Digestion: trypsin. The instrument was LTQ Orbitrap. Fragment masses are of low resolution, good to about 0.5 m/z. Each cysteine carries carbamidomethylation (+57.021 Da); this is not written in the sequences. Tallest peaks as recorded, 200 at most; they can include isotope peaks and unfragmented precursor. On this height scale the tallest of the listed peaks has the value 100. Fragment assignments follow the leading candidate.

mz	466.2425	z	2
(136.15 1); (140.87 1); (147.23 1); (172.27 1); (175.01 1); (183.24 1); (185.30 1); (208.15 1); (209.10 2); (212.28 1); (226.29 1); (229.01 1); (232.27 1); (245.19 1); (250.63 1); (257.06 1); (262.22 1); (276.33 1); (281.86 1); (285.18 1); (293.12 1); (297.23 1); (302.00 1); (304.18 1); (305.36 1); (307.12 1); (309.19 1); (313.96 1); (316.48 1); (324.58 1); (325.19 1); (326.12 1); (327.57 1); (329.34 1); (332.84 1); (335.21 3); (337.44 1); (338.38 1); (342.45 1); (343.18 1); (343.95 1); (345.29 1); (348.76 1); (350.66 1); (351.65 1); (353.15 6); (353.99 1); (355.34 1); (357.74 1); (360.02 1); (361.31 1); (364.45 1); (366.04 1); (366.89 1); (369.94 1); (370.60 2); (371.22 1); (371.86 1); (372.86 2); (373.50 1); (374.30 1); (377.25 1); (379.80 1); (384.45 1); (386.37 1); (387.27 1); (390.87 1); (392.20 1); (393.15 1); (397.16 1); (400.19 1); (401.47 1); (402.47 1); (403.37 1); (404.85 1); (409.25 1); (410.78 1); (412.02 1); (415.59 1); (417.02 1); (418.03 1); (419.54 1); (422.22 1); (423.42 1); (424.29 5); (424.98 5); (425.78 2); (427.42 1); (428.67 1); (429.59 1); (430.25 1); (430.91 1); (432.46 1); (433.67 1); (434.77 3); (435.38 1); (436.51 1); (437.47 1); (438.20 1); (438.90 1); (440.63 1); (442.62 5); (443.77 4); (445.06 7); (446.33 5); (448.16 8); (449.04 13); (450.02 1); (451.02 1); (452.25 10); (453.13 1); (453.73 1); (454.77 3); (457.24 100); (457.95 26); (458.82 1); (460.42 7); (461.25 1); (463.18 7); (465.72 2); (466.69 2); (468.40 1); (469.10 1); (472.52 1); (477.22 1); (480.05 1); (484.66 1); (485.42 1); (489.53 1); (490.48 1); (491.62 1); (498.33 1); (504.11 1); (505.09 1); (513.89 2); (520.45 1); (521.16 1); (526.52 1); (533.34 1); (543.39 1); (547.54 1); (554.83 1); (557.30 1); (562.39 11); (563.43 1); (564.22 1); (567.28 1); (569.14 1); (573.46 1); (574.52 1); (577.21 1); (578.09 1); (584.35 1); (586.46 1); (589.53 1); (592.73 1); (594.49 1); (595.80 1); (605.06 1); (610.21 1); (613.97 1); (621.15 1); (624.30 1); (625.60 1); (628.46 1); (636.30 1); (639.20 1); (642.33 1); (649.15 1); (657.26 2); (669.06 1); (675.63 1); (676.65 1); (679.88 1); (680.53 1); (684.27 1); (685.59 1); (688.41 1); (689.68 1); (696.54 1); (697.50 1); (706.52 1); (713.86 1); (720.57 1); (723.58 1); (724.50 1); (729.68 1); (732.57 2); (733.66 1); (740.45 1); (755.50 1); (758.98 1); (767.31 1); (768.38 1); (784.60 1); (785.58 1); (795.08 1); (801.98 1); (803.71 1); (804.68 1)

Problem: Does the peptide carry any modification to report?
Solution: Nope.

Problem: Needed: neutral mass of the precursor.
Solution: By the relation M = (m/z − 1.00728) × 2, M is 930.470 Da.

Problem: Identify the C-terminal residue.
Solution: R, arginine.

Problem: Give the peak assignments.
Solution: y2 +CR at 335.21, y3 +Q at 463.18, y4 +V at 562.39, y3-NH3 at 446.33, b4-NH3 at 353.15, b5-NH3 at 452.25, p-H2O++ at 457.24, b4-NH3 iso1 at 353.99, b5-NH3 iso1 at 453.13, y4 iso1 at 563.43

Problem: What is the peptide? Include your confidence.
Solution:
1) QAGLVQCR (very high)

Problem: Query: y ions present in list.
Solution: y2, y3 and y4.

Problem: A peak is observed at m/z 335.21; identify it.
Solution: m/z 335.21 represents y2, namely the last 2 residues (CR), charge 1+.